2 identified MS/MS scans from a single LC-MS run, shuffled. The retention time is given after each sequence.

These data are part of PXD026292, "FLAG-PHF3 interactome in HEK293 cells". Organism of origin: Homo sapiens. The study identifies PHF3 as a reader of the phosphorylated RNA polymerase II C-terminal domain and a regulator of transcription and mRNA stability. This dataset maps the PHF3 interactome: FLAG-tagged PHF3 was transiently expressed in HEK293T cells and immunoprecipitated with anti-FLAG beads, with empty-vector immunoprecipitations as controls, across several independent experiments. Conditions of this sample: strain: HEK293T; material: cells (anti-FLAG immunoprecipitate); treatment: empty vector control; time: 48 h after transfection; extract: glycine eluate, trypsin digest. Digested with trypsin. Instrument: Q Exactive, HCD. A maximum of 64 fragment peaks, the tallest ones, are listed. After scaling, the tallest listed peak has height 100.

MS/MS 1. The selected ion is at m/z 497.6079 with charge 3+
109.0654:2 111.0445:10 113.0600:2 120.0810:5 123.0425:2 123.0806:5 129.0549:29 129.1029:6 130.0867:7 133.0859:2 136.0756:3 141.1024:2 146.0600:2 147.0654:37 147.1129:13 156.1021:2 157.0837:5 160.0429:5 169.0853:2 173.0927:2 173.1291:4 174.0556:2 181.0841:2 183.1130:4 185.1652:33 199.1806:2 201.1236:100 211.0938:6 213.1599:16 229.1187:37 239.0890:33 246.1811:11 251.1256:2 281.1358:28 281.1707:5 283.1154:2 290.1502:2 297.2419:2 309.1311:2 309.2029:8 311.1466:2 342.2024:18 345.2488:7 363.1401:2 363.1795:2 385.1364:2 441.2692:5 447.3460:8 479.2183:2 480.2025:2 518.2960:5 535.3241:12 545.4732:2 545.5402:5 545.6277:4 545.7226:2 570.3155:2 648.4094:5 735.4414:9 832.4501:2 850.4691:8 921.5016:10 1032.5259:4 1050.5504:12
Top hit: DILVEADSLW(kyn)VVK [fairly confident, 90%]
Identified fragments: y1-18 at 129.1029 | y1-17 at 130.0867 | y1 at 147.1129 | y3^2+ at 173.1291 | int. LV-28 at 185.1652 | a2 at 201.1236 | int. LV at 213.1599 | b2 at 229.1187 | y2 at 246.1811 | int. W(kyn)V at 290.1502 | b3 at 342.2024 | y3 at 345.2488 | b4 at 441.2692 | y4-17 at 518.2960 | y4 at 535.3241 | b5 at 570.3155 | y5 at 648.4094 | y6 at 735.4414 | y7-18 at 832.4501 | y7 at 850.4691 | y8 at 921.5016 | y9 at 1050.5504
Recorded at 177.0 min

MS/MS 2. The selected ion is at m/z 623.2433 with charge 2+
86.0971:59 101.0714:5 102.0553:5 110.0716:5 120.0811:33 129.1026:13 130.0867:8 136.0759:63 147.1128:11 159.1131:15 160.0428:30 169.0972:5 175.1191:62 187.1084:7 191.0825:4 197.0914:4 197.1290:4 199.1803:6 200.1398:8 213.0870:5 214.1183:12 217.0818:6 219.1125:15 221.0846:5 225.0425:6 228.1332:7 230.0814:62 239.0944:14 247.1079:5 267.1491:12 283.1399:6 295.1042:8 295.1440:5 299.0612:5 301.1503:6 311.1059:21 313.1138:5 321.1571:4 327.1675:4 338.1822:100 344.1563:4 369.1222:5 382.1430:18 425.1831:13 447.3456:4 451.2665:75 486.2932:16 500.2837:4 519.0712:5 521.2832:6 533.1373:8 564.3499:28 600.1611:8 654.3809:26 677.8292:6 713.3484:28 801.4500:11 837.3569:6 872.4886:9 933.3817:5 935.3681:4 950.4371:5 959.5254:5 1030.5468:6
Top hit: YM(ox)AC(triox)C(mmts)LLYR [fairly confident, 90%]
Identified fragments: L/I immonium at 86.0971 | Y immonium at 136.0759 | y1 at 175.1191 | b2-64 at 247.1079 | b2 at 311.1059 | y2-17 at 321.1571 | y2 at 338.1822 | b3 at 382.1430 | y3 at 451.2665 | int. M(ox)AC(triox)C(mmts) at 519.0712 | b4 at 533.1373 | y4 at 564.3499 | y5 at 713.3484
Recorded at 143.6 min